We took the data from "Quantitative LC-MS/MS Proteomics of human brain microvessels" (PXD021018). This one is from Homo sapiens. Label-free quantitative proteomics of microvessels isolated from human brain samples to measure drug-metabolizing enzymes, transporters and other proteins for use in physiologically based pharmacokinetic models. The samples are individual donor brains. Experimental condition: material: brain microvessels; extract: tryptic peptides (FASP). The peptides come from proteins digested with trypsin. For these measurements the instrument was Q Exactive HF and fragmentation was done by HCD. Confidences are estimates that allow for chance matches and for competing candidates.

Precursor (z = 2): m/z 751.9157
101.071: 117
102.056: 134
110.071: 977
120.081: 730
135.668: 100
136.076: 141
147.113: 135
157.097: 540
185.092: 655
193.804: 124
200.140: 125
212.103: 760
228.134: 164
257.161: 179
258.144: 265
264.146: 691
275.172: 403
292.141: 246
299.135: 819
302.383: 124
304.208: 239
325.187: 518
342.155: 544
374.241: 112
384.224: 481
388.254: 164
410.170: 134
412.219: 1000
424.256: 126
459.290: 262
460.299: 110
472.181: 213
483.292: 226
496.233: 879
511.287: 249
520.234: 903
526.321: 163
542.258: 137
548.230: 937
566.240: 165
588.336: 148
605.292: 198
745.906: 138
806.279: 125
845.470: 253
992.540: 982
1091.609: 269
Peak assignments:
147.113,y1 +K
275.172,y2 +Q
388.254,y3 +I
459.290,y4 +A
588.336,y5 +E
845.470,y8 +SGI
992.540,y9 +F
1091.609,y10 +V
185.092,b2 +SP
299.135,b3 +N
412.219,b4 +L
511.287,b5 +V
257.161,y2-H2O
258.144,y2-NH3
157.097,a2
384.224,a4
483.292,a5
200.140,int NL-CO
212.103,int PN
228.134,int NL
325.187,int PNL
424.256,int PNLV
101.071,Imm-Q
102.056,Imm-E
120.081,Imm-F
Peptide candidates:
1. SPNLVFSGIEAIQK [confident]
Mods: none; Elemental formula: C68H111N17O21; Explained intensity: 57%; Cleavage: one end was not made by the enzyme; Order taken from the database: S1-P2, S7-I9